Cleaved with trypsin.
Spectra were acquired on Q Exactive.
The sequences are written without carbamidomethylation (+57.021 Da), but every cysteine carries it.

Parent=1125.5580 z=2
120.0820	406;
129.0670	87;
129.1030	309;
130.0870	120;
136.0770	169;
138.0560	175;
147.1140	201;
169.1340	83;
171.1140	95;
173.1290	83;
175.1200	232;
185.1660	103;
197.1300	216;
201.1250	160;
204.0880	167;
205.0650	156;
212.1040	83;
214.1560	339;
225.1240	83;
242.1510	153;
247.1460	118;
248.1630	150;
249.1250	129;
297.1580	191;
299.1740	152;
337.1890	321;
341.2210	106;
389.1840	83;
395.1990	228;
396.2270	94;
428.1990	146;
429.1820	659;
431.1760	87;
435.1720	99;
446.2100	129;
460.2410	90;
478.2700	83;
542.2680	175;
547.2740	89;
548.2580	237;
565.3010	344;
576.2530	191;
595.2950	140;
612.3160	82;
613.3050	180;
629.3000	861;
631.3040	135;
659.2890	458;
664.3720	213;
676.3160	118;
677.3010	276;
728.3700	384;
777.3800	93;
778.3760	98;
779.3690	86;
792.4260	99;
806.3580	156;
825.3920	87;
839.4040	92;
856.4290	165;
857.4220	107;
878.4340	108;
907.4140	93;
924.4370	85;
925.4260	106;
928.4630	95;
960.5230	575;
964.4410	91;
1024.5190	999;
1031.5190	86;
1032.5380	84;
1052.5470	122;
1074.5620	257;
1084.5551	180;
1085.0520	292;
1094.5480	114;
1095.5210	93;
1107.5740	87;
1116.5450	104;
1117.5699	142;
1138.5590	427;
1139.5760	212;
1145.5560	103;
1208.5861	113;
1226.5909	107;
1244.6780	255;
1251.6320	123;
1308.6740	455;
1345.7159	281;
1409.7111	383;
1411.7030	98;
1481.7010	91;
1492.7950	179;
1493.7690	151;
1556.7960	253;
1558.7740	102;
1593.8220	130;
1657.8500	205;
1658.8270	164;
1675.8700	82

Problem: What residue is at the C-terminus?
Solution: K, that is, lysine.

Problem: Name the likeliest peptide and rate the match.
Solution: QIGM(+15.99)FTFTGLNPAQVSFM(+15.99)TK 0.99

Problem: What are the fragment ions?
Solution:
1024.5190: y(9)
629.3000: y(5)
429.1820: b(4)-NH3
960.5230: y(9)-CH4SO
1308.6740: y(12)
1138.5590: y(10)
120.0820: immonium F
728.3700: y(6)
1409.7111: y(13)
565.3010: y(5)-CH4SO
214.1560: a(2)
129.1030: y(1)-H2O
1345.7159: y(13)-CH4SO
677.3010: b(6)-NH3
1074.5620: y(10)-CH4SO
1244.6780: y(12)-CH4SO
1556.7960: y(14)
395.1990: y(3)
664.3720: y(6)-CH4SO
1657.8500: y(15)
147.1140: y(1)
576.2530: b(5)-NH3
297.1580: int. PAQ
1492.7950: y(14)-CH4SO
542.2680: y(4)
856.4290: y(7)
205.0650: int. GM(+15.99)
242.1510: b(2)
299.1740: b(3)
248.1630: y(2)
428.1990: b(4)-H2O
249.1250: int. FT
446.2100: b(4)
1251.6320: y(11)
130.0870: y(1)-NH3
676.3160: b(6)-H2O
1094.5480: b(10)-H2O
1208.5861: b(11)-H2O
1226.5909: b(11)
925.4260: b(8)-NH3
1116.5450: precursor-H2O(2+)
792.4260: y(7)-CH4SO
171.1140: int. IG
396.2270: int. LNPA
1095.5210: b(10)-NH3
839.4040: y(7)-NH3
924.4370: b(8)-H2O
478.2700: y(4)-CH4SO
225.1240: b(2)-NH3
212.1040: int. NP